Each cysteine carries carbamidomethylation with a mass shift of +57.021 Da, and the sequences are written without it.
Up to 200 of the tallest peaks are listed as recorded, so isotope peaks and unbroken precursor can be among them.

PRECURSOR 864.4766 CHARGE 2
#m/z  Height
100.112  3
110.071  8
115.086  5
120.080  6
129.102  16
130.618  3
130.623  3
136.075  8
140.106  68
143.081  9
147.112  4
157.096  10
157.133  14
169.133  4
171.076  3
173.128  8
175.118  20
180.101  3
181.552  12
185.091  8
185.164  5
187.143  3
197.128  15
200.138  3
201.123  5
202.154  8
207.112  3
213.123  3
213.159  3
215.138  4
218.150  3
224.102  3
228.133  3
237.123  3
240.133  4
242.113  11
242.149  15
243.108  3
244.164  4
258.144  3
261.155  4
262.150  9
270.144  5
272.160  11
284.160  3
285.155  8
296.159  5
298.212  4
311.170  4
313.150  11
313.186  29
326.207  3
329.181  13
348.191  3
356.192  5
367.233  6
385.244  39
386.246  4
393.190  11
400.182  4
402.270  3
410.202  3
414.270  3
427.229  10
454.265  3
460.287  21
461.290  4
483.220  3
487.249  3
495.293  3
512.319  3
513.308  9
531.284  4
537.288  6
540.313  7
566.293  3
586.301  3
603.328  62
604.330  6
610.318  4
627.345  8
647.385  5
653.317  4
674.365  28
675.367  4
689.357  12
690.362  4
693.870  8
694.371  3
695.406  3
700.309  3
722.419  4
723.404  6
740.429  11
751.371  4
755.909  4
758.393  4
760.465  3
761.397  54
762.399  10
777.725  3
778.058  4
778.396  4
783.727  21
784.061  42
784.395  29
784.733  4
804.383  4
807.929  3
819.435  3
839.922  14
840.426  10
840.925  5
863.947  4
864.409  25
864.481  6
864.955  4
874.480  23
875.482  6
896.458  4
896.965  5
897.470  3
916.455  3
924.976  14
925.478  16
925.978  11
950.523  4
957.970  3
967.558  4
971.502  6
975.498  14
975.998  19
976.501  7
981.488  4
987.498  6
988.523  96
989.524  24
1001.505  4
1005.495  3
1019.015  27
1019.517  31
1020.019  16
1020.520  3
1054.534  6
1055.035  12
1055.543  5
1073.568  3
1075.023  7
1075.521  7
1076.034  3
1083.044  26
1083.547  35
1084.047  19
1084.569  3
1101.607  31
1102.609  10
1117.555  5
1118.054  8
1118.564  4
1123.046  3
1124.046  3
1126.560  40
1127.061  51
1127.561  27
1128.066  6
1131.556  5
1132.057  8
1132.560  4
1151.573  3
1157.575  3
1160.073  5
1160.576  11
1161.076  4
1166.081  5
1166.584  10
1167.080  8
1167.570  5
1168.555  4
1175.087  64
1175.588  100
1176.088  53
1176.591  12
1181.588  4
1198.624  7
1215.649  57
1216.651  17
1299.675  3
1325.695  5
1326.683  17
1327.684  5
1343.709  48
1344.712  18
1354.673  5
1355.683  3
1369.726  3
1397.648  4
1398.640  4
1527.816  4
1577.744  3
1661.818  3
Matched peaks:
- 175.12: y(1)
- 262.15: y(2)
- 393.19: y(3)
- 603.33: y(5)
- 674.37: y(6)
- 761.40: y(7)
- 874.48: y(8)
- 988.52: y(9)
- 1101.61: y(10)
- 1215.65: y(11)
- 1343.71: y(12)
- 1527.82: y(13)
- 201.12: b(2)
- 385.24: b(3)
- 627.35: b(5)
- 740.43: b(6)
- 967.56: b(8)
- 586.30: y(5)-NH3
- 971.50: y(9)-NH3
- 1198.62: y(11)-NH3
- 1325.70: y(12)-H2O
- 1326.68: y(12)-NH3
- 755.91: y(13)-NH3++
- 367.23: b(3)-H2O
- 495.29: b(4)-H2O
- 610.32: b(5)-NH3
- 722.42: b(6)-H2O
- 723.40: b(6)-NH3
- 950.52: b(8)-NH3
- 173.13: a(2)
- 864.48: p++
- 200.14: internal-NI-CO
- 228.13: internal-NI
- 243.11: internal-QN
- 272.16: internal-LSA
- 298.21: internal-LK[+56.0262]
- 313.19: internal-K[+56.0262]Q
- 356.19: internal-QNI
- 427.23: internal-K[+56.0262]QN
- 540.31: internal-LK[+56.0262]QN
- 386.25: b(3) iso1
- 604.33: y(5) iso1
- 675.37: y(6) iso1
- 762.40: y(7) iso1
- 875.48: y(8) iso1
- 989.52: y(9) iso1
- 1102.61: y(10) iso1
- 1216.65: y(11) iso1
- 1327.68: y(12)-NH3 iso1
- 1344.71: y(12) iso1
Candidate peptides:
1) SLK[+56.0262]QNINLSAPIMSR - good
Modifications: propionylation on K3
Formula: C74H130N22O23S
Calculated mass: 1726.9400 Da
Mass error: -0.8 ppm
Bonds covered: 12 of 14
Observed mass: 1726.939 Da

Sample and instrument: The study covers Escherichia coli and Homo sapiens. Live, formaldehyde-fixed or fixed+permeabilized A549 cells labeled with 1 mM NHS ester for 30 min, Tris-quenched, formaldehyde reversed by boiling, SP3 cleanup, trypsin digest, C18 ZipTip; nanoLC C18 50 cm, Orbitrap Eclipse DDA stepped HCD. The sample: strain: A549; material: cells; treatment: 4% formaldehyde fixation; dose: 1 mM labeling reagent; time: 30 min labeling; medium: Ham's F-12K with 10% FBS. Enzyme: trypsin. Recorded with HCD fragmentation (instrument: Orbitrap Eclipse).